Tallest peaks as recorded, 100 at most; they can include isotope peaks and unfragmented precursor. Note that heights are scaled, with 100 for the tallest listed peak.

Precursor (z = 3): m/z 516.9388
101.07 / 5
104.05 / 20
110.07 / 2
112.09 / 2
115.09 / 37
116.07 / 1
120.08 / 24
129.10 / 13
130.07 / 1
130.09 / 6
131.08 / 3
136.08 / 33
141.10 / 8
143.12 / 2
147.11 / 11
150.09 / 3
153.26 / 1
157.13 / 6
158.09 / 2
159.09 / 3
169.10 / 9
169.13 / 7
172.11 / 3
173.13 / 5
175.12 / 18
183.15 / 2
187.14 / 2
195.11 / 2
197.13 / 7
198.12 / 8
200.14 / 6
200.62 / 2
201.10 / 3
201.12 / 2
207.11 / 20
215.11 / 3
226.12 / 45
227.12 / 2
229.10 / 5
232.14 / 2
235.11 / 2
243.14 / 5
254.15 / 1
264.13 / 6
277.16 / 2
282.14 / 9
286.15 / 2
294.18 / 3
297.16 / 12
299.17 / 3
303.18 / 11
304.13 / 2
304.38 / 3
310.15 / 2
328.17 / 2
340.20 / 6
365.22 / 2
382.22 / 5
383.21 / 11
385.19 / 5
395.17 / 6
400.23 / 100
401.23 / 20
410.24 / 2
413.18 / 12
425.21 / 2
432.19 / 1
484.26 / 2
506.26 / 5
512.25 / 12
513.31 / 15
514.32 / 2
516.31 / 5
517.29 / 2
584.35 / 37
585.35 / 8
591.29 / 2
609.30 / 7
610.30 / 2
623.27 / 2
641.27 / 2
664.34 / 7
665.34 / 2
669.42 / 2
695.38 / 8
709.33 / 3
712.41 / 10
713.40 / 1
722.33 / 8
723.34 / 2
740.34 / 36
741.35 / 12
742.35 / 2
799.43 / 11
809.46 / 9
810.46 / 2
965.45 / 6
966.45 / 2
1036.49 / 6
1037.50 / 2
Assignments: 101.07: imm. Q, 104.05: imm. M, 112.09: imm. R-NH3, 141.10: internal-PA-CO, 158.09: y(1)-NH3, 169.10: internal-PA, 169.13: a(2), 175.12: y(1), 195.11: internal-PP, 197.13: b(2), 198.12: internal-PQ-CO, 200.62: y(4)++, 201.10: internal-MP-CO, 215.11: y(2)-NH3, 226.12: internal-PQ, 227.12: internal-PQ isotope, 229.10: internal-MP, 232.14: y(2), 286.15: y(3)-NH3, 297.16: internal-PQA, 303.18: y(3), 382.22: y(4)-H2O, 383.21: y(4)-NH3, 400.23: y(4), 401.23: y(4) isotope, 410.24: internal-PQAL, 413.18: internal-M(ox)PPA, 513.31: y(5), 514.32: y(5) isotope, 584.35: y(6), 585.35: y(6) isotope, 591.29: b(6)-H2O, 609.30: b(6), 695.38: y(7)-NH3, 712.41: y(7), 722.33: b(7)-H2O, 723.34: b(7)-H2O isotope, 740.34: b(7), 741.35: b(7) isotope, 809.46: y(8), 810.46: y(8) isotope, 965.45: b(9), 1036.49: b(10)
Proposed peptide: VPM(ox)PPAMPQALPAGR, probability 45% / VPMPPAM(ox)PQALPAGR, probability 45%
The site of the modification is ambiguous.

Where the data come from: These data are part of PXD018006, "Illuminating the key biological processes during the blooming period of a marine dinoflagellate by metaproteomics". Sample from Prorocentrum donghaiense. Sample details: material: cells (field phytoplankton); setting: coastal sea, dinoflagellate bloom area; extract: tryptic peptides, high-pH reversed-phase fraction. Proteolysis was carried out with trypsin. Note that the data were acquired on Q Exactive HF with HCD fragmentation.